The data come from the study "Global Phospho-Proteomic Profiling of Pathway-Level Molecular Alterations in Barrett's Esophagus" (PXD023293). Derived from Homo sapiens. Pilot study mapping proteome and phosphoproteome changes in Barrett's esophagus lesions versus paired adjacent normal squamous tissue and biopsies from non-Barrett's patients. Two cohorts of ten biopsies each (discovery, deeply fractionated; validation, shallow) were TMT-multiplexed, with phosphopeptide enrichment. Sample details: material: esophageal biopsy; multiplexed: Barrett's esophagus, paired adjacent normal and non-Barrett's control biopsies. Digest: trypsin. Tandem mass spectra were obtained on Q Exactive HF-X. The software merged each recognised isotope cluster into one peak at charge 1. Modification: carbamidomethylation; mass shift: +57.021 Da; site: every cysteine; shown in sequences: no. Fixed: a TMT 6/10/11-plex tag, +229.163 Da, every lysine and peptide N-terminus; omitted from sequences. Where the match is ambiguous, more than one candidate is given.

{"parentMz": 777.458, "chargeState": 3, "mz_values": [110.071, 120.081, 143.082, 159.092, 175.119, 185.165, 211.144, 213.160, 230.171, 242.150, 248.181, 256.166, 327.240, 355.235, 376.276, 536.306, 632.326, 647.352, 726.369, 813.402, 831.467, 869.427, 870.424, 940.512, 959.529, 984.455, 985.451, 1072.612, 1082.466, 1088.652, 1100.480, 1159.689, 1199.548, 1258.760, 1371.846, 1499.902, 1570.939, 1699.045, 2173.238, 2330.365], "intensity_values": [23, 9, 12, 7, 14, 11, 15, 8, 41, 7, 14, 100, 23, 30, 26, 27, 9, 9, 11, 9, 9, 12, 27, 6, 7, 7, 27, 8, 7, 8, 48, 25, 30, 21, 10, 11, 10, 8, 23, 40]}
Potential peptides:
- TWDKVAVLQALASTVNR (99%)
Elemental formula: C99[13C]8H178N26[15N]2O29
Intensity explained: 45%
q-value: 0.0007
Taxon: Homo sapiens
Residues the ladder does not order: T1-D3, K4-V5, A12-N16
Ion assignments:
m/z 175.12: y1
m/z 647.35: y6
m/z 831.47: y8
m/z 959.53: y9
m/z 1072.61: y10
m/z 1699.05: y14
m/z 632.33: b3
m/z 1088.65: b5
m/z 1159.69: b6
m/z 1258.76: b7
m/z 1371.85: b8
m/z 1499.90: b9
m/z 1570.94: b10
m/z 2330.37: parent
m/z 256.17: ALA internal
m/z 159.09: W immonium
m/z 230.17: tag ion